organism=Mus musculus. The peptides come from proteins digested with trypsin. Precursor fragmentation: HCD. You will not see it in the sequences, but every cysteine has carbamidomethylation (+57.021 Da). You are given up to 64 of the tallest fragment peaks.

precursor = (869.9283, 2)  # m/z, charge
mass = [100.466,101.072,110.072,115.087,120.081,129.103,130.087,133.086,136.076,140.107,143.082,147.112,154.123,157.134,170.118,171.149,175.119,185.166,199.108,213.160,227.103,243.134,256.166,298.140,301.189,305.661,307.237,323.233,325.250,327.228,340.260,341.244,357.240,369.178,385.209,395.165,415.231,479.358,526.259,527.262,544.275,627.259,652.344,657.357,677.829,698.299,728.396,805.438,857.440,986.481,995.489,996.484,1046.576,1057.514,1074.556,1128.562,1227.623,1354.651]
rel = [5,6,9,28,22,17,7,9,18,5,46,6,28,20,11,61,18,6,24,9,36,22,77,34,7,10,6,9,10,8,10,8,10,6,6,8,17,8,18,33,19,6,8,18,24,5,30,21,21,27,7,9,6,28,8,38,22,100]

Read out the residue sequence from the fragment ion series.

The precursor ion at m/z 869.9283 carries charge 2+, so its neutral mass is 1737.842 Da.

y fragments, read from the C-terminus, starting with one water and one proton (19.018):
y1 147.112: +128.094 = K
y3 301.189: +154.077 = maybe G + P; order not shown
y4 415.231: +114.042 = N
y5 544.275: +129.044 = E
y6 657.357: +113.082 = L/I
y7 728.396: +71.039 = A
y8 857.440: +129.044 = E
y9 986.481: +129.041 = E
y10 1057.514: +71.033 = A
y11 1128.562: +71.048 = A
y13 1354.651: +226.089 = maybe E + P; order not shown
From the last y ion to the whole peptide (MH+): 384.20 = an open gap

b series, reading in from the N-terminus, initial value a proton (1.007):
b ion 143.082: +142.075 = a gap consistent with A + A
b ion 256.166: +113.084 = L/I
b ion 385.209: +129.043 = E

Combined: [gap 142.075]LE[gap 226.089]AAEEALEN[gap 154.077]K. These steps give only the mass of each gap. I and L are not distinguished.

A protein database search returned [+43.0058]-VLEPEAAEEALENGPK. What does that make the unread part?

142.075 Da is [+43.0058]-V, whose residues add up to 142.074.
226.089 Da is PE, whose residues add up to 226.095.
154.077 Da is GP, whose residues add up to 154.074.
The peptide's calculated mass is 1737.842 Da.

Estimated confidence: 85%
Explained peaks: 115.087 = a1; 129.103 = y1-H2O; 130.087 = y1-NH3; 143.082 = b1; 147.112 = y1; 199.108 = int(EP-CO); 227.103 = int(EP); 243.134 = int(LE); 256.166 = b2; 298.140 = int(PEA); 301.189 = y3; 369.178 = int(PEAA); 385.209 = b3; 415.231 = y4; 526.259 = y5-H2O; 544.275 = y5; 627.259 = int(PEAAEE); 657.357 = y6; 677.829 = y13 2+; 728.396 = y7; 857.440 = y8; 986.481 = y9; 1057.514 = y10; 1128.562 = y11; 1354.651 = y13